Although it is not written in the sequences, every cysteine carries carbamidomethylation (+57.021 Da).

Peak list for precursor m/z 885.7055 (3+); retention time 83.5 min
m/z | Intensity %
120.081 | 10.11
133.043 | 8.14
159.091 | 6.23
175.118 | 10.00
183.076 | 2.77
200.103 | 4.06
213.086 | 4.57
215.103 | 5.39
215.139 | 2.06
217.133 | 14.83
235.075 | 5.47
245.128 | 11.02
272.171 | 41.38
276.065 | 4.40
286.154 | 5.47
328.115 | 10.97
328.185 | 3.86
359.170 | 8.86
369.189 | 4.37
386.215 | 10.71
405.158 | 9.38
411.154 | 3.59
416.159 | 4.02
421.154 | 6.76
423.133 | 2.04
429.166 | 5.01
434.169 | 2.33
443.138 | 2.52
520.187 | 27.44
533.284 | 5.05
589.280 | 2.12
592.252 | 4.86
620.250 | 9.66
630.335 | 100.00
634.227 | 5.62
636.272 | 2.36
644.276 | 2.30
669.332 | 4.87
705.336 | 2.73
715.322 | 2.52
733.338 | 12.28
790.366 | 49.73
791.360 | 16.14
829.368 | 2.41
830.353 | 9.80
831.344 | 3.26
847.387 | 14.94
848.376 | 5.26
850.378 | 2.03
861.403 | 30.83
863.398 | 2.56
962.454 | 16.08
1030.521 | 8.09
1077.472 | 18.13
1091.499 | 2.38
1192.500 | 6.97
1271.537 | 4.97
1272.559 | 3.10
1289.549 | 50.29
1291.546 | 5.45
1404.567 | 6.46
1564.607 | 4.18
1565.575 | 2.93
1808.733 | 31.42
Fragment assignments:
120.081: F immonium
133.043: C(cam) immonium
159.091: W immonium
175.118: y1
183.076: b2-17
200.103: b2
213.086: int DP
217.133: int PF-28
235.075: int SM[Oxidation]
245.128: int PF
272.171: y2
276.065: int CD
328.115: int DPD
359.170: int NPF
369.189: y3-17
386.215: y3
405.158: int PFC
416.159: b4-18
421.154: int SM[Oxidation]W
423.133: int FCD
434.169: b4
443.138: int DPDD
520.187: int PFCD
533.284: y4
592.252: a5
620.250: b5
630.335: y5
636.272: y11-18^2+
669.332: b6-64
705.336: a6
715.322: b6-18
733.338: b6
790.366: y6
829.368: b7-18
830.353: b7-17
847.387: b7
861.403: y7
962.454: y8
1077.472: y9
1091.499: b9
1192.500: y10
1271.537: y11-18
1289.549: y11
1404.567: y12
1564.607: y13
1808.733: y15
Peptide candidates: {"AQSM[Oxidation]WLNPFCDPDDTACPFNPR": "high"}
Calculated mass: 2654.0988 Da
Precursor error: -1.6 ppm
Share of listed intensity explained: 88%
Precursor neutral mass: 2654.095 Da
Residues whose order the peaks leave open: A1-Q2, S3-M4, P8-F9

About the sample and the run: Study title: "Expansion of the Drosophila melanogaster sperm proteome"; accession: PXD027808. The sample derives from Drosophila melanogaster. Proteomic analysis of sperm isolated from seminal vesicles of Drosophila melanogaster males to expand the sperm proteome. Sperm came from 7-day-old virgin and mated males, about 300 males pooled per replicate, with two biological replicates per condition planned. Proteolysis was carried out with trypsin. Recorded on Q Exactive.